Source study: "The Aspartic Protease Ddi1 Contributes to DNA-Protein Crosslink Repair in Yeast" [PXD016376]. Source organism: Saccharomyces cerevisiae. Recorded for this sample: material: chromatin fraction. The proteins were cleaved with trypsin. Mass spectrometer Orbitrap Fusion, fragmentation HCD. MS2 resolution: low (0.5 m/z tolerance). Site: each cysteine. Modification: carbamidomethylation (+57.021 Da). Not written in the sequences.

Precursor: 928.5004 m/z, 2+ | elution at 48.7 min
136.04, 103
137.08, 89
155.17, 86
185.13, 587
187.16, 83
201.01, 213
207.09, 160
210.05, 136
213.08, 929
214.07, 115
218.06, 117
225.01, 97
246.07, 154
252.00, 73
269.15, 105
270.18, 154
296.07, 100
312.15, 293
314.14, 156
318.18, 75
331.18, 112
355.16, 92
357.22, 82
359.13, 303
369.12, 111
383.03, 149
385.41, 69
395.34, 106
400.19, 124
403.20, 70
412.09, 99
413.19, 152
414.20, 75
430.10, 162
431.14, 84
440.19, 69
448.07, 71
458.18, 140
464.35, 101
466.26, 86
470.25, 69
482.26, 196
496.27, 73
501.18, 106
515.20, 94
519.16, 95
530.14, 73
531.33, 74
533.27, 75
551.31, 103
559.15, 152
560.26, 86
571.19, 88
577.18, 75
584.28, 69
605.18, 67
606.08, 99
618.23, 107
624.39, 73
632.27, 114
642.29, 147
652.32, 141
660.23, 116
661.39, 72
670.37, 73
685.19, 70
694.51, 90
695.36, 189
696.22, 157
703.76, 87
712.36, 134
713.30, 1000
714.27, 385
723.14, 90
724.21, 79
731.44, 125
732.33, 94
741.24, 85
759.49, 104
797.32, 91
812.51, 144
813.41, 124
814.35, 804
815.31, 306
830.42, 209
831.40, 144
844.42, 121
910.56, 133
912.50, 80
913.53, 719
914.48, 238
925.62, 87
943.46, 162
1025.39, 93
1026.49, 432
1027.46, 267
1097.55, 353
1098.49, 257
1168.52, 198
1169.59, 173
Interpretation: VIVTSSTAALVTPTDMNK(+8)
How sure: secure
Molecular formula: C73[13C]6H138N18[15N]2O28S
Theoretical neutral mass: 1854.9852 Da
Precursor error: +0.6 ppm
Matched intensity: 54%
Bonds covered: 13 of 17
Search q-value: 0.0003
Residues the ladder does not order: V1-I2, S5-T7, P13-T14
Annotation:
ion	m/z
y1	155.17
a2	185.13
b2	213.08
y2-NH3	252.00
y2	269.15
b3	312.15
y3	400.19
b4	413.19
b5-H2O	482.26
y4	515.20
b7-H2O	670.37
y6	713.30
y6 13C	714.27
a8	731.44
b8	759.49
y7-NH3	797.32
b9-H2O	812.51
y7	814.35
y7 13C	815.31
b9	830.42
b9 13C	831.40
y8	913.53
y8 13C	914.48
b10	943.46
y9	1026.49
y9 13C	1027.46
y10	1097.55
y10 13C	1098.49
y11	1168.52
y11 13C	1169.59